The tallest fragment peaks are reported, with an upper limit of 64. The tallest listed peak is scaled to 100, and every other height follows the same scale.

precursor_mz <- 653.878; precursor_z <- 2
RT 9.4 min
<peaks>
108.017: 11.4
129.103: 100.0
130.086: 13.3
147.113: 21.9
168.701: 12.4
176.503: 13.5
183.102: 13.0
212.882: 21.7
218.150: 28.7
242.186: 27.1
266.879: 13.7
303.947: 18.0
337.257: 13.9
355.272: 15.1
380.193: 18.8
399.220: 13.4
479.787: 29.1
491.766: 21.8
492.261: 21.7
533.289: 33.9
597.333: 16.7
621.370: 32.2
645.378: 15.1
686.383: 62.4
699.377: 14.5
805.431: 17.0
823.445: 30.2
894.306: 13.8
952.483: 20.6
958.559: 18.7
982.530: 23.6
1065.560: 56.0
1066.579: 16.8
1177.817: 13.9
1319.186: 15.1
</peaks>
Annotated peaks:
- 147.113: y1
- 218.150: y2
- 686.383: y6
- 823.445: y7
- 952.483: y8
- 1065.560: y9
- 533.289: y9^2
- 597.333: y10^2
- 242.186: b2
- 355.272: b3
- 621.370: b5
- 129.103: y1-H2O
- 130.086: y1-NH3
- 805.431: y7-H2O
- 337.257: b3-H2O
- 380.193: internal LEH
Top candidate: LKLEHPKNEAK (prob. 99%)
Monoisotopic mass: 1305.7405 Da | Intensity explained: 61% | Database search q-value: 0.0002 | Protein match: [Pyruvate dehydrogenase [acetyl-transferring]]-phosphatase 1, mitochondrial (Pdp1, Q3UV70) | Protein positions: 325-335 | Taxon: Mus musculus | Residues whose order the peaks leave open: P6-E9

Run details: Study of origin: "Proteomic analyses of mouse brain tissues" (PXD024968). Sample species: Mus musculus. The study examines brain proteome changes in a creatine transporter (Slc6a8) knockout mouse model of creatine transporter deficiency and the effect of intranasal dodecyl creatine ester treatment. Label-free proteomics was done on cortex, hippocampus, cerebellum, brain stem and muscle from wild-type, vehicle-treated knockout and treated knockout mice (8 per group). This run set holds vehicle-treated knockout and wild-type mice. Enzyme used for proteolysis: trypsin. Instrument = Q Exactive HF; fragmentation = HCD.